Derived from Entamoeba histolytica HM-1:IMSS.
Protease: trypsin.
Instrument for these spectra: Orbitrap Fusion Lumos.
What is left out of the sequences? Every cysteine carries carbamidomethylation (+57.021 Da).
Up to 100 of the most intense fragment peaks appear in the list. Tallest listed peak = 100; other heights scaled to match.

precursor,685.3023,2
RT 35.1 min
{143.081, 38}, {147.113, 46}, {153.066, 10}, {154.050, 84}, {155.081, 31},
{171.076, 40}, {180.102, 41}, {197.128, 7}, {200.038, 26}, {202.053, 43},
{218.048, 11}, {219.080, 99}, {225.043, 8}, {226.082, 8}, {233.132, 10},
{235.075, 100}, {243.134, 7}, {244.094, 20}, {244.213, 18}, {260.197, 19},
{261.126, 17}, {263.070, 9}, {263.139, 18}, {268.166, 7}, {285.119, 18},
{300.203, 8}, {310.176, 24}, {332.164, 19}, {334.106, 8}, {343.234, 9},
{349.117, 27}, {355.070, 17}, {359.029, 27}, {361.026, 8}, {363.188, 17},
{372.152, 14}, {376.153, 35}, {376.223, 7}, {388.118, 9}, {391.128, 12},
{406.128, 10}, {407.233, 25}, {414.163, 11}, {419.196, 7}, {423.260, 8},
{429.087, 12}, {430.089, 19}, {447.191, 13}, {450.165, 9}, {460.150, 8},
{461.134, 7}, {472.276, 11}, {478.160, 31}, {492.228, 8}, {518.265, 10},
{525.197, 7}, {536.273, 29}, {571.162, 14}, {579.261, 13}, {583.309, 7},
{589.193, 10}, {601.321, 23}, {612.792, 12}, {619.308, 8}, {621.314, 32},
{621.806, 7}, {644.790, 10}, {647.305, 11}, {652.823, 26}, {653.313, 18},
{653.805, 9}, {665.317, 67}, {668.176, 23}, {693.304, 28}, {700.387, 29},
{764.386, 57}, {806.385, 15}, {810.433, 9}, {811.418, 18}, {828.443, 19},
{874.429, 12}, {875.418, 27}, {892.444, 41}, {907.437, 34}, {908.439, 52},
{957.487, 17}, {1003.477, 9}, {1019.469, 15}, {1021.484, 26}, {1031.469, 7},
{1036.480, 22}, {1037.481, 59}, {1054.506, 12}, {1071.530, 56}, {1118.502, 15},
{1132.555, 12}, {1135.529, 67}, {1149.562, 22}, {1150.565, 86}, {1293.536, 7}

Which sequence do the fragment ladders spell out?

Precursor m/z 685.3023 at 2+ works out to 1368.590 Da neutral mass.

Start at 19.018 (water plus a proton) and follow the y series from the C-terminus:
y1 147.113: +128.095 = K
y2 260.197: +113.084 = L/I
y3 407.233: +147.036 = M(+15.99)
y4 536.273: +129.040 = E
y5 665.317: +129.044 = E
y6 764.386: +99.069 = V
y7 892.444: +128.058 = Q
y8 1021.484: +129.040 = E
y9 1135.529: +114.045 = N
Last y -> MH+ (whole peptide): 234.07 = a gap that may be M(+15.99) + S (this step gives no order)

With a proton (1.007) as the starting point, the b ladder from the N-terminus reads:
b2 235.075: +234.068 = a gap that may be M(+15.99) + S (this step gives no order)
b3 349.117: +114.042 = N
b4 478.160: +129.043 = E

Together the steps give [234.068 Da]NEQVEEM[Oxidation]LK, with each open stretch written as its mass. L is written for L/I.

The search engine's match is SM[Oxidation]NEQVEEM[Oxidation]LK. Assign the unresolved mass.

234.068 = SM[Oxidation] (calculated 234.067)
The peptide's calculated mass is 1368.590 Da.

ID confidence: firm, 99%
Annotated peaks: [(147.11, "y1"), (260.20, "y2"), (407.23, "y3"), (536.27, "y4"), (665.32, "y5"), (764.39, "y6"), (892.44, "y7"), (1021.48, "y8"), (1135.53, "y9"), (235.08, "b2"), (349.12, "b3"), (478.16, "b4"), (343.23, "y3-CH4SO"), (472.28, "y4-CH4SO"), (518.27, "y4-H2O"), (601.32, "y5-CH4SO"), (647.31, "y5-H2O"), (700.39, "y6-CH4SO"), (828.44, "y7-CH4SO"), (874.43, "y7-H2O"), (875.42, "y7-NH3"), (957.49, "y8-CH4SO"), (1003.48, "y8-H2O"), (1071.53, "y9-CH4SO"), (1118.50, "y9-NH3"), (171.08, "b2-CH4SO"), (285.12, "b3-CH4SO"), (414.16, "b4-CH4SO"), (460.15, "b4-H2O"), (461.13, "b4-NH3"), (589.19, "b5-NH3"), (450.17, "a4"), (372.15, "internal NEQ"), (388.12, "internal EEM[Oxidation]-H2O"), (391.13, "internal M[Oxidation]NE"), (406.13, "internal EEM[Oxidation]")]
Likely also present: AM[Oxidation]LETINSESEK [z=2] - b2 219.08, b3 332.16, y3 363.19, y4 492.23, y5 579.26, y6 693.30, y7 806.39, y8 907.44, y9 1036.48, y10 1149.56